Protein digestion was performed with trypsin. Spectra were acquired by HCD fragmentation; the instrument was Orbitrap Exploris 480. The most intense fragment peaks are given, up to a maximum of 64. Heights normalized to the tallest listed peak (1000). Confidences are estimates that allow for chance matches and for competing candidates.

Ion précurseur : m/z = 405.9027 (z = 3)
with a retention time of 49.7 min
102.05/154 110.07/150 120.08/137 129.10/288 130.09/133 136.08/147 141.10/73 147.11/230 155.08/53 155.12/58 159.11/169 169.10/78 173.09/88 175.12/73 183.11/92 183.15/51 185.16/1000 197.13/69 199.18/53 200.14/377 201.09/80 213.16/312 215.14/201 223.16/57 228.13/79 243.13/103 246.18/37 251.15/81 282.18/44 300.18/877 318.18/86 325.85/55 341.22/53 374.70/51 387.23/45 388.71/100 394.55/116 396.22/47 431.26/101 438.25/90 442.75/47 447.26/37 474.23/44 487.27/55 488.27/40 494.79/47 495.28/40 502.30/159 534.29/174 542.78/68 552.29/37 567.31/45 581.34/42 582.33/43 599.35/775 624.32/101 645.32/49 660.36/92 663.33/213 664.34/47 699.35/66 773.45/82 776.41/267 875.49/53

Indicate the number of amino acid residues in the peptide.
The peptide has 11 residues.

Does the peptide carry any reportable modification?
None.

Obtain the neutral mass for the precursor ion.
The m/z less the proton mass (1.00728), all multiplied by 3, is 1214.686 Da.

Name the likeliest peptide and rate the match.
1. NLLVIESGKDK 99%

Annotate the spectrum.
y(1) (147.11) | y(4) (447.26) | y(5) (534.29) | y(6) (663.33) | y(7) (776.41) | y(7)²⁺ (388.71) | y(8) (875.49) | y(8)²⁺ (438.25) | y(9)²⁺ (494.79) | b(2) (228.13) | b(3) (341.22) | y(1)-H2O (129.10) | y(1)-NH3 (130.09) | y(6)-H2O (645.32) | a(2) (200.14) | imm. E (102.05)